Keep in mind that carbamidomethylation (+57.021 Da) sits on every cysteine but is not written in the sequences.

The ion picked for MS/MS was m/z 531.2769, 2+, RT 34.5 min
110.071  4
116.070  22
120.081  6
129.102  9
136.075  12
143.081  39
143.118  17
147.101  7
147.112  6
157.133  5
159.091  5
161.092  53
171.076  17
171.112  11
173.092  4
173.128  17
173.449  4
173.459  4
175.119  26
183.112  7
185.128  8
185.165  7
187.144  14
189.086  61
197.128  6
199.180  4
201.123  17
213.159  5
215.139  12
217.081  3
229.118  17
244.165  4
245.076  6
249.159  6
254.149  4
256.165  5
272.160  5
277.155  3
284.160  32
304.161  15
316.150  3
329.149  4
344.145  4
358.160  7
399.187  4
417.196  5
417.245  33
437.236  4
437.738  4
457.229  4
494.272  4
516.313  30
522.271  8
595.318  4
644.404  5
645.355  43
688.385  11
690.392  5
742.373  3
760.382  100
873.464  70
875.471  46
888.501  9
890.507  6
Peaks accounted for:
mz,ion
175.119,y1 +R
304.161,y2 +E
417.245,y3 +I
516.313,y4 +V
645.355,y5 +E
760.382,y6 +D
873.464,y7 +L
437.236,y7++
189.086,b2 +ST
417.196,b4 +LD
742.373,y6-H2O
171.076,b2-H2O
284.160,b3-H2O
399.187,b4-H2O
161.092,a2
522.271,p-H2O++
185.165,internal VI-CO
187.144,internal TL-CO
197.128,internal TL-H2O
201.123,internal LD-CO
213.159,internal VI
215.139,internal TL
217.081,internal DE-CO
229.118,internal LD
245.076,internal DE
344.145,internal DEV
358.160,internal LDE
457.229,internal LDEV
437.738,y7++ iso1
Call: STLDEVIER
Conf.: near certain
Modified residues: none
Chemical formula: C44H76N12O18
Theoretical neutral mass: 1060.5401 Da
Precursor mass error: -0.8 ppm
Bonds covered: 7 of 8
Protein: 2-isopropylmalate synthase (leuA, Q8X9Z8)
Residues: 113-121
Measured neutral mass: 1060.539 Da
Stretches of unproven order: S1-T2

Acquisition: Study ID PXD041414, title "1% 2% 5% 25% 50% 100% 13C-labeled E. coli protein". The sample originates from Escherichia coli. Sample conditions: material: cells; medium: M9 minimal medium with glucose; extract: TCA-acetone protein extract, FASP tryptic digest; treatment: 13C-glucose labelling; dose: 5% 13C atom abundance. Digestion protease: trypsin. Fragmentation by HCD; spectra measured on Orbitrap Fusion.